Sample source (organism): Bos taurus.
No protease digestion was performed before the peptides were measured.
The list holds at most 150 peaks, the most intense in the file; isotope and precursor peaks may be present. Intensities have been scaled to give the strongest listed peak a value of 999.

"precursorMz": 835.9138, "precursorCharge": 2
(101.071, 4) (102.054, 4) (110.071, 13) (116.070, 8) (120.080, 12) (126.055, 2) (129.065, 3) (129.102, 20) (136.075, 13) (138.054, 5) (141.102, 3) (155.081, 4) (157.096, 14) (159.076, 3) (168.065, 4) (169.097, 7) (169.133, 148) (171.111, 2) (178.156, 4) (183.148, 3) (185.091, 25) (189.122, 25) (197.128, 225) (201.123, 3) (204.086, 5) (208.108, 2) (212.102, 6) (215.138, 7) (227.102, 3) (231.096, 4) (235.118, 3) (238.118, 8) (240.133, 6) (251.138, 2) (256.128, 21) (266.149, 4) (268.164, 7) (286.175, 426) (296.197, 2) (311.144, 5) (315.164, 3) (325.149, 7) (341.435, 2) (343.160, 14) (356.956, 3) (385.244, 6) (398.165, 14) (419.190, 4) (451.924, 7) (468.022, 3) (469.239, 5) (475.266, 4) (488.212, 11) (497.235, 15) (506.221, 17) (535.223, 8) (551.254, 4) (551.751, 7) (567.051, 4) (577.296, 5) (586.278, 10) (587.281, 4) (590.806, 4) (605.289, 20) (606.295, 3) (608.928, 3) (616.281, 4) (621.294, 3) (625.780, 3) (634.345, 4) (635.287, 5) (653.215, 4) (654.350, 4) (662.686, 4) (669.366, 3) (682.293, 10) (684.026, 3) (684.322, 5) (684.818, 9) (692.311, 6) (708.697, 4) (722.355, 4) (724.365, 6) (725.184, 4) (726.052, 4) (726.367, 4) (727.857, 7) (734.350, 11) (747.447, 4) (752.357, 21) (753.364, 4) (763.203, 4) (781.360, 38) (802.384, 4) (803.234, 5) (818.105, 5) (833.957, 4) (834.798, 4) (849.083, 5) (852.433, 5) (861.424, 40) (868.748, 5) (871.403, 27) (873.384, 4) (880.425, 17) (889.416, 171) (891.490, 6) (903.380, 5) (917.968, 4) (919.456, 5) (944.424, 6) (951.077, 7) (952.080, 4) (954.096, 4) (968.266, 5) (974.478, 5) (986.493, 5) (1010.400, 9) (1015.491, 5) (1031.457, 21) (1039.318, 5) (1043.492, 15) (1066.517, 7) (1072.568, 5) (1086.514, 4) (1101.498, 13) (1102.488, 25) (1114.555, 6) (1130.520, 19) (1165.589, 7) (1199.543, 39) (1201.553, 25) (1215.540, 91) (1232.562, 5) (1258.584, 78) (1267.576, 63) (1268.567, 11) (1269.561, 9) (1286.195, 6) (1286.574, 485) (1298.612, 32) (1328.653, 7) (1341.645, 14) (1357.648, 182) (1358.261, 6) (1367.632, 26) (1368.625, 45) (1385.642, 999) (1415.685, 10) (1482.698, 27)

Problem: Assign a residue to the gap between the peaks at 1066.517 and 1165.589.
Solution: The interval measures 99.072 and matches valine (V), residue mass 99.068.

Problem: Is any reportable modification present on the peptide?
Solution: No reportable modification.

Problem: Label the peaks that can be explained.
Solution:
189.122  y(2) +VA
286.175  y(3) +P
385.244  y(4) +V
919.456  y(9)
1066.517  y(10) +F
1165.589  y(11) +V
1328.653  y(12) +Y
1415.685  y(13) +S
185.091  b(2) +SP
256.128  b(3) +A
343.160  b(4) +S
506.221  b(5) +Y
605.289  b(6) +V
752.357  b(7) +F
889.416  b(8) +H
1101.498  b(10) +PD
551.254  b(10) 2+
1215.540  b(11) +N
1286.574  b(12) +A
1385.642  b(13) +V
1482.698  b(14) +P
171.111  y(2)-H2O
268.164  y(3)-H2O
238.118  b(3)-H2O
325.149  b(4)-H2O
488.212  b(5)-H2O
734.350  b(7)-H2O
871.403  b(8)-H2O
1367.632  b(13)-H2O
1368.625  b(13)-NH3
684.322  b(13)-H2O 2+
684.818  b(13)-NH3 2+
157.096  a(2)
315.164  a(4)
577.296  a(6)
724.365  a(7)
861.424  a(8)
1258.584  a(12)
1357.648  a(13)
141.102  internal PA-CO
159.076  internal AS
169.097  internal PA
169.133  internal VP-CO
197.128  internal VP
235.118  internal HP
296.197  internal VPV
398.165  internal PDNA
419.190  internal PASY
497.235  internal SYVF
110.071  imm(H)
120.080  imm(F)
136.075  imm(Y)
606.295  b(6) M+1
753.364  b(7) M+1

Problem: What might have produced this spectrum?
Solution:
1) SPASYVFHPDNAVPVA, probability 99%

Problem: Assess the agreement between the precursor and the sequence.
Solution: A theoretical m/z of 835.9123 puts the error at +1.8 ppm.

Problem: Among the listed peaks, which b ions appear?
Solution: b2, b3, b4, b5, b6, b7, b8, b10, b11, b12, b13 and b14.

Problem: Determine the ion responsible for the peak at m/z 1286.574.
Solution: The signal at m/z 1286.574 corresponds to b(12), namely the first 12 residues (SPASYVFHPDNA), charge 1+.